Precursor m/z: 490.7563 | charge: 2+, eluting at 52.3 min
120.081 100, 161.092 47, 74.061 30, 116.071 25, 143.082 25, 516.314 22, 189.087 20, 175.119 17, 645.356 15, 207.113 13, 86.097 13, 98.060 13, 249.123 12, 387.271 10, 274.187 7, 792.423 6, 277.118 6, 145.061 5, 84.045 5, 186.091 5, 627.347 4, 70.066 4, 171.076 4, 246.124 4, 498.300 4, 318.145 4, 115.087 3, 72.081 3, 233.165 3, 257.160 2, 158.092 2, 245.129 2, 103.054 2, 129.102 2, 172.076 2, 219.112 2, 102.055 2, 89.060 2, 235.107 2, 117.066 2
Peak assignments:
175.119: y1+
274.187: y2+
387.271: y3+
516.314: y4+
645.356: y5+
792.423: y6+
189.087: b2+
158.092: y1-NH3+
257.160: y2-NH3+
498.300: y4-H2O+
627.347: y5-H2O+
171.076: b2-H2O+
318.145: b3-H2O+
74.061: a1+
161.092: a2+
207.113: int. SF-CO
235.107: int. SF
249.123: int. FE-CO
277.118: int. FE
72.081: V immonium
84.045: E-H2O immonium
86.097: L/I immonium
102.055: E immonium
120.081: F immonium
ID: TSFEELVR
Confidence: 99%
Modified residues: none; Formula: C43H69N11O15; Calculated mass: 979.4975 Da; Bonds covered: 6 of 7; Source protein: GDP-mannose 4,6-dehydratase (gmd, A0A0B6AW76); Location: 331-338; Protein's organism: Priestia megaterium; Measured neutral mass: 979.498 Da

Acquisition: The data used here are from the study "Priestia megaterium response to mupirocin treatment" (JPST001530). Organism: Priestia megaterium NBRC 15308 = ATCC 14581. Experimental condition: strain: NBRC 15308 (ATCC 14581). Protease: trypsin. Instrument for these spectra: Q Exactive.